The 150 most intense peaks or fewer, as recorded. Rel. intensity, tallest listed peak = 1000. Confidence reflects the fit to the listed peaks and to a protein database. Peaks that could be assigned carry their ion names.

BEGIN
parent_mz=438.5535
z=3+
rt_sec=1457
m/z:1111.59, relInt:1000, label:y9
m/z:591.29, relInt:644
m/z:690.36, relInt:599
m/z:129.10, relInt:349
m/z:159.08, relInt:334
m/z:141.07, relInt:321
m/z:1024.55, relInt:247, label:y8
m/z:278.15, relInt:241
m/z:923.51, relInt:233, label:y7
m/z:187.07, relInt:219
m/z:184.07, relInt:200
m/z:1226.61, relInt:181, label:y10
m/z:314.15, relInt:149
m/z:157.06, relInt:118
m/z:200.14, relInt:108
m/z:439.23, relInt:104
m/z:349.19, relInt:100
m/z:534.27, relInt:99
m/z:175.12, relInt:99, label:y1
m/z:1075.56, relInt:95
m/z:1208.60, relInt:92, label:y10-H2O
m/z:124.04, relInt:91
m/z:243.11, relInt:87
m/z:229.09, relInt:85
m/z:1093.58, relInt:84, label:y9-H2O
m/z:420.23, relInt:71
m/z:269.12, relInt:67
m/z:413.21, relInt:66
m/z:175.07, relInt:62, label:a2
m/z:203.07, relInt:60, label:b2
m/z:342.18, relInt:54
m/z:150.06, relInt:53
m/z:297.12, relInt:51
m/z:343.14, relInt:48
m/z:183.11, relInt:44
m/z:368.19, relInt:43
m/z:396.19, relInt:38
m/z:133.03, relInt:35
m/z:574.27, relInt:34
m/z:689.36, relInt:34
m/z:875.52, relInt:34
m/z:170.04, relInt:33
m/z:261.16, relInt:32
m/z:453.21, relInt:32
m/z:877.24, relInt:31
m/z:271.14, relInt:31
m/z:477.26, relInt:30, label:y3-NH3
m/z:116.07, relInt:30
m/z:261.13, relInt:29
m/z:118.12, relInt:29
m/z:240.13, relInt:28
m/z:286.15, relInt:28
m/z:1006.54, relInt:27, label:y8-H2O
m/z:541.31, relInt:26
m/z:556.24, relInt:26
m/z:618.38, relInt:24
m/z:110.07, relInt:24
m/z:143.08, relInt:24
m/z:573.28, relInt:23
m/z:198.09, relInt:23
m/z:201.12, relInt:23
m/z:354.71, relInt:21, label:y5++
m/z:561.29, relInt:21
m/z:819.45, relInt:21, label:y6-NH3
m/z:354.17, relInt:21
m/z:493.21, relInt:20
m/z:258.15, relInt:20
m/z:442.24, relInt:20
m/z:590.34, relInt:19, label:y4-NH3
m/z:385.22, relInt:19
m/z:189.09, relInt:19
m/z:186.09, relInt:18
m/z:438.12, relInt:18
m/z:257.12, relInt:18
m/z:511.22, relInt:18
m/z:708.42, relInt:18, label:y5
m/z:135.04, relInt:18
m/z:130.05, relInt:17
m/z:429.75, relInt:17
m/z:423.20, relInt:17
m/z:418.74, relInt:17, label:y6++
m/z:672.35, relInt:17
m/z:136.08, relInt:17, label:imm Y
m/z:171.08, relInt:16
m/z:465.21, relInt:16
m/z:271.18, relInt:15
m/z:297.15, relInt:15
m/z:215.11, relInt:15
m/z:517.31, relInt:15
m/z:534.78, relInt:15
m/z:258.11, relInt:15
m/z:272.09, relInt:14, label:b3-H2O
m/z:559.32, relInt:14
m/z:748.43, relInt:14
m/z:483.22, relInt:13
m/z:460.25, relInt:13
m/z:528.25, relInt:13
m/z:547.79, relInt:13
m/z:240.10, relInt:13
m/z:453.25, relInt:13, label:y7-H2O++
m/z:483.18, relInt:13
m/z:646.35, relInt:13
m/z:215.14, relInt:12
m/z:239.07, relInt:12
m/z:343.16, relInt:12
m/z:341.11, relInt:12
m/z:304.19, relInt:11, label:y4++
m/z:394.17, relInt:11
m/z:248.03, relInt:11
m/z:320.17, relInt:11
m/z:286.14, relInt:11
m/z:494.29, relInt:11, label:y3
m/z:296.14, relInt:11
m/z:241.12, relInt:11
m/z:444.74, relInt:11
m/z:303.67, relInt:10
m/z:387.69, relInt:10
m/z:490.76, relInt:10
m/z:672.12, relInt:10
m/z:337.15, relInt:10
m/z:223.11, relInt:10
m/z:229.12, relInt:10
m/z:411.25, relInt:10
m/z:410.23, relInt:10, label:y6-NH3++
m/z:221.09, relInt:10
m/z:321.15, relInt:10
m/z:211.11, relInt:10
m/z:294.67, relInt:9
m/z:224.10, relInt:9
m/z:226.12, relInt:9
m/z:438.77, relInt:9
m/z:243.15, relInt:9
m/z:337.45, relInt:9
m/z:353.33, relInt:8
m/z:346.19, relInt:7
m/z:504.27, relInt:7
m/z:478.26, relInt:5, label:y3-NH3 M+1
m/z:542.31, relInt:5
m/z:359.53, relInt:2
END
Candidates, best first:
1. SDSTSQTIYRR, 0.99
Monoisotopic mass: 1312.6371 Da | Precursor error: +1.2 ppm | Explained intensity: 28% | Backbone bonds with an ion: 9 of 10 | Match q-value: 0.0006 | From protein: SH3 and PX domain-containing protein 2A (SH3PXD2A, Q5TCZ1) | Species: Homo sapiens | Order not fixed by the main ion series: Y9-R10
Another precursor seems to contribute: GEVGNAAKM, 2+, precursor 438.72. Ions: 150.06 is y1, 187.07 is b2, 278.15 is y2, 343.16 is b4, 349.19 is y3, 420.23 is y4, 528.25 is b6, 534.27 is y5, 591.29 is y6, 690.36 is y7

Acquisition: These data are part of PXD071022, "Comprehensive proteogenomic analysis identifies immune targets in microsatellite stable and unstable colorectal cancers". Taxonomy: Homo sapiens. Recorded for this sample: material: primary tumor tissue (colon); clinical group: colorectal adenocarcinoma; extract: HLA class I peptides (W6/32 immunoprecipitation). No enzymatic digestion preceded the measurement of these peptides. Spectrometer: Orbitrap Ascend.